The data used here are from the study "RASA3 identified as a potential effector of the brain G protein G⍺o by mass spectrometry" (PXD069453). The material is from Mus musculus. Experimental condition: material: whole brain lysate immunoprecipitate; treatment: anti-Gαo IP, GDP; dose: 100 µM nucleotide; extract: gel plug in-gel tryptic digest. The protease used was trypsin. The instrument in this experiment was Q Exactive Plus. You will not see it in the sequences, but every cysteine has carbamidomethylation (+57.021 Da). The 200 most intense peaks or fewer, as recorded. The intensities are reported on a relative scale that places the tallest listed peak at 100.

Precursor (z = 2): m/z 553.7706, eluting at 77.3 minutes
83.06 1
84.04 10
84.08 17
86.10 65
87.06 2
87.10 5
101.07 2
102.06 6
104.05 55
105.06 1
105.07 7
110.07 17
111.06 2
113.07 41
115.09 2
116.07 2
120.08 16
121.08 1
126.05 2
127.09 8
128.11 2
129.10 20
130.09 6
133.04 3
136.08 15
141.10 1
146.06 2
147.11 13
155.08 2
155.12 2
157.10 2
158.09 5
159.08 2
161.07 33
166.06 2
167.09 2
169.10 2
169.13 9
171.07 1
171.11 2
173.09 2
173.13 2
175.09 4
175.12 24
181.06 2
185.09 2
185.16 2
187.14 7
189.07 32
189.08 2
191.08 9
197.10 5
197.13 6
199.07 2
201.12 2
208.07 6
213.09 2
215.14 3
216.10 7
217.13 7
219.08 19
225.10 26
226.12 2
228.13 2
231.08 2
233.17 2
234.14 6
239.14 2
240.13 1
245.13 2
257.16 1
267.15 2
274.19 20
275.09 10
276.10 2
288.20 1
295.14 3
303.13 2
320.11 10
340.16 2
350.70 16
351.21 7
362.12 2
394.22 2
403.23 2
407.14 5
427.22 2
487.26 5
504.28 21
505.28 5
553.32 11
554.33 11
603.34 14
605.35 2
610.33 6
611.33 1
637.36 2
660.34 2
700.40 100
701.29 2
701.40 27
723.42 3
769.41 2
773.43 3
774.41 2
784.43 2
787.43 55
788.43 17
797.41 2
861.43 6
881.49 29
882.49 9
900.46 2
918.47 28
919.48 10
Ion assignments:
175.12 → y1
274.19 → y2
403.23 → y3
504.28 → y4
603.34 → y5
700.40 → y6
350.70 → y6++
787.43 → y7
394.22 → y7++
918.47 → y8
189.07 → b2
320.11 → b3
407.14 → b4
158.09 → y1-NH3
257.16 → y2-NH3
769.41 → y7-H2O
900.46 → y8-H2O
161.07 → a2
157.10 → internal SP-CO
169.13 → internal PV-CO
173.13 → internal VT-CO
185.09 → internal SP
191.08 → internal MS-CO
197.13 → internal PV
201.12 → internal VT
219.08 → internal MS
427.22 → internal PVTE
84.04 → imm(E-H2O)
102.06 → imm(E)
104.05 → imm(M)
105.06 → imm(M) isotope
351.21 → y6++ isotope
505.28 → y4 isotope
701.40 → y6 isotope
788.43 → y7 isotope
919.48 → y8 isotope
Top candidate: GMMSPVTEVR (99%)
Calculated monoisotopic mass: 1105.5260 Da
Error: +0.6 ppm
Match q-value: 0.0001
Source protein: Proteasome adapter and scaffold protein ECM29 (Ecpas, Q6PDI5)
Species: Mus musculus
Observed mass: 1105.527 Da